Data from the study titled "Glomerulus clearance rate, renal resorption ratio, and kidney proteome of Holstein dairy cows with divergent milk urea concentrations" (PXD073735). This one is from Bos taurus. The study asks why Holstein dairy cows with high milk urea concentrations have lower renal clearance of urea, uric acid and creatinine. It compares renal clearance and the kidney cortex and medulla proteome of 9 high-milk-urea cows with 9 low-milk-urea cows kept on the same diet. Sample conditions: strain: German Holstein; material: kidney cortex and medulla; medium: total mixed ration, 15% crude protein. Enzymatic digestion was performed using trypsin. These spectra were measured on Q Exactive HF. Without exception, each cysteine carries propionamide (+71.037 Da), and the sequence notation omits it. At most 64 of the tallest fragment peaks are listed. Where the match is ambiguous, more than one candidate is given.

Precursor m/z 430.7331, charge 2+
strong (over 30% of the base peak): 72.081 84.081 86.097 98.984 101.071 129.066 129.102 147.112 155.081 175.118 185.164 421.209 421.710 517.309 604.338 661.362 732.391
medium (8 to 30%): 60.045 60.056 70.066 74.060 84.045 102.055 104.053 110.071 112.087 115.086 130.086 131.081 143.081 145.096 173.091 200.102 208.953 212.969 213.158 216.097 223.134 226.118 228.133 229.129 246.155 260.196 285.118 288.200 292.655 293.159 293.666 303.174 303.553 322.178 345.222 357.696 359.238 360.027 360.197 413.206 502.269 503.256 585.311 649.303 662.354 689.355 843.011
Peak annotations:
175.12,y1 +R
246.16,y2 +A
359.24,y3 +L
517.31,y5 +SA
604.34,y6 +S
661.36,y7 +G
732.39,y8 +A
129.07,b2 +GA
200.10,b3 +A
229.13,y2-NH3
293.67,y6-H2O++
322.18,y7-H2O++
357.70,y8-H2O++
101.07,a2
216.10,AGS internal
60.05,immonium S
86.10,immonium L/I
112.09,immonium R-NH3
First choice: GAAGSSALAR, 99%
Formula: C34H61N13O13
Precursor mass error: +0.5 ppm
Bonds covered: 7 of 9
Stretches of unproven order: G1-A2, S6-A7